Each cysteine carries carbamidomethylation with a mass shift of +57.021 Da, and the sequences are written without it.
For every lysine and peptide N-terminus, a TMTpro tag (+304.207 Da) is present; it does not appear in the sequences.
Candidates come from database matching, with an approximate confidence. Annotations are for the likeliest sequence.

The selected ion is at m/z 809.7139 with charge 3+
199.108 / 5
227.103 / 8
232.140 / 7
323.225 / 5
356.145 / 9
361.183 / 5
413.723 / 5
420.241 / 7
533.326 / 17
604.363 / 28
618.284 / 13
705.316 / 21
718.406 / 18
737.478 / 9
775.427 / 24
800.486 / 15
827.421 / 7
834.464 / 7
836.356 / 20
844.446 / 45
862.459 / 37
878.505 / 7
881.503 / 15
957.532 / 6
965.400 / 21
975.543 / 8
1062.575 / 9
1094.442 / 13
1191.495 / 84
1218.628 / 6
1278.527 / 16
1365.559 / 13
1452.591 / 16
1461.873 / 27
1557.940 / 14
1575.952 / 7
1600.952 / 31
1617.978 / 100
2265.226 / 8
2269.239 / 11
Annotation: 232.140 [y_2], 361.183 [y_3], 618.284 [y_6], 705.316 [y_7], 836.356 [y_8], 965.400 [y_9], 1094.442 [y_10], 1191.495 [y_11], 1278.527 [y_12], 1365.559 [y_13], 1452.591 [y_14], 420.241 [b_1], 533.326 [b_2], 604.363 [b_3], 718.406 [b_4], 775.427 [b_5], 862.459 [b_6], 975.543 [b_7], 1062.575 [b_8], 844.446 [b_6-H2O], 957.532 [b_7-H2O], 1218.628 [b_10-H2O], 834.464 [a_6], 199.108 [internal PE-CO], 227.103 [internal PE], 356.145 [internal PEE]
Plausible peptides: {"DLANGSLSSSPEEMSGAEEGR": 0.99}
Molecular formula: C91[13C]7H160N26[15N]2O41S | Precursor mass error: +0.3 ppm | Bonds covered: 17 of 20 | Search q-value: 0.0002 | Precursor neutral mass: 2426.120 Da | Order not shown by the fragments: G16-E18, G20-R21

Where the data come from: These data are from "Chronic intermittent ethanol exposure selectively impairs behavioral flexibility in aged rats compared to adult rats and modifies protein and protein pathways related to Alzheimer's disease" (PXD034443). The analysed material came from Rattus norvegicus. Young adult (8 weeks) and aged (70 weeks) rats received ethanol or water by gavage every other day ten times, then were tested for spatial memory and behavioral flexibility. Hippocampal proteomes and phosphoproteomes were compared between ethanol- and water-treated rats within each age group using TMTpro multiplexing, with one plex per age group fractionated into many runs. Experimental condition: material: hippocampus; time: aged (70 weeks old at start); tmt mix: ethanol gavage and water gavage rats; fraction: 9. Cleaved with trypsin. Note that the instrument was Q Exactive HF.